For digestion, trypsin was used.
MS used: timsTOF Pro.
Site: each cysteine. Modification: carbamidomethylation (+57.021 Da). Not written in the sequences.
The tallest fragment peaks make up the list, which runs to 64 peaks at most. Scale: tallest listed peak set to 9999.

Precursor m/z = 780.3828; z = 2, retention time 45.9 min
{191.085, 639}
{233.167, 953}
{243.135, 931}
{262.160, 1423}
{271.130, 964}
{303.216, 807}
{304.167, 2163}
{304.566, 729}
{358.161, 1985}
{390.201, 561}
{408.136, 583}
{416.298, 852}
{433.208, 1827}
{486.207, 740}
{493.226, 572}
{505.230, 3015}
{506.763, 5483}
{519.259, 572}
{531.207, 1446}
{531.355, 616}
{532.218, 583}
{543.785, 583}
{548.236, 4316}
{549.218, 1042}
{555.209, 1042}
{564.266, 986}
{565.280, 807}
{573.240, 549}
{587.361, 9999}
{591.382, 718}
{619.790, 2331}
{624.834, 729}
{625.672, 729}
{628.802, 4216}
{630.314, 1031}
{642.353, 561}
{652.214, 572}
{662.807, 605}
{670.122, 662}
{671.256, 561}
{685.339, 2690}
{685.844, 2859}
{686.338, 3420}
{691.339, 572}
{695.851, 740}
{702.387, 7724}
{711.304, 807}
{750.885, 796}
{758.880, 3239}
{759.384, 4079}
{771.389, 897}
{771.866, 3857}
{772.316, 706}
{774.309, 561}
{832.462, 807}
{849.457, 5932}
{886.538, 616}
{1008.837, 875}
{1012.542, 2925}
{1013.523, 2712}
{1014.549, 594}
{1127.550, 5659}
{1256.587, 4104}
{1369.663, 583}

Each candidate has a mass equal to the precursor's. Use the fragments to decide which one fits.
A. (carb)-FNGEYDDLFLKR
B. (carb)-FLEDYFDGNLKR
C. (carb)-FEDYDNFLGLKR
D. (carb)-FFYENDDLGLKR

Pick B, (carb)-FLEDYFDGNLKR. Count of matched b and y ions: 5 for A, 16 for B, 5 for C and 5 for D.

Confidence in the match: strong
Assignments:
m/z 303.216: y2
m/z 416.298: y3
m/z 587.361: y5
m/z 702.387: y6
m/z 849.457: y7
m/z 506.763: y8++
m/z 1127.550: y9
m/z 1256.587: y10
m/z 628.802: y10++
m/z 1369.663: y11
m/z 685.339: y11++
m/z 191.085: b1
m/z 304.167: b2
m/z 433.208: b3
m/z 548.236: b4
m/z 711.304: b5
m/z 619.790: y10-H2O++
m/z 771.866: p-NH3++
m/z 243.135: internal-LE
m/z 358.161: internal-LED
m/z 555.209: internal-EDYF
m/z 685.844: y11++ 13C